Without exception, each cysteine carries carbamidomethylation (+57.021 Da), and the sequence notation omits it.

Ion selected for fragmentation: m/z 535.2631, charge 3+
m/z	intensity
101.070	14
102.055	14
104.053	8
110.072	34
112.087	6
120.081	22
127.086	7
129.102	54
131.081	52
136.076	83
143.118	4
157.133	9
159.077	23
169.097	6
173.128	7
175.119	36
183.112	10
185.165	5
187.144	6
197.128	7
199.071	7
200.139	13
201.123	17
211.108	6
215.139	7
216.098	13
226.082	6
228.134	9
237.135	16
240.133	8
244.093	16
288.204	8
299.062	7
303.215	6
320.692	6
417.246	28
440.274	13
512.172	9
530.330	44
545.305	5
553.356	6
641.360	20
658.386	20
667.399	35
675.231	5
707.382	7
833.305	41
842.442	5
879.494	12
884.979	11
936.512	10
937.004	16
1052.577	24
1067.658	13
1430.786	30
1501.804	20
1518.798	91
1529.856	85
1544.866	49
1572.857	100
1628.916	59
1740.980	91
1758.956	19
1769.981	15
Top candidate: GTYHGDSDLQLERI (90%)
Mods: none; Share of listed intensity explained: 27%; Bond coverage: 6 of 13; Neutral mass: 1602.767 Da; Order taken from the database: G1-T2, Y3-D8, R13-I14
Fragment annotation: 288.204: y_2; 417.246: y_3; 530.330: y_4; 658.386: y_5; 159.077: b_2; 833.305: b_8; 641.360: y_5-NH3; 320.692: y_5-H2O²⁺; 131.081: a_2; 101.070: imm Q; 102.055: imm E; 110.072: imm H; 112.087: imm R-NH3; 136.076: imm Y

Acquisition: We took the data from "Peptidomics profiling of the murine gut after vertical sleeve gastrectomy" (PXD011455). The sample derives from Mus musculus. Sample conditions: extract: 80% acetonitrile supernatant, HLB solid phase extraction, reduced and alkylated peptides. Keep in mind that nobody digested this sample with a protease before measuring it. Measured on Q Exactive.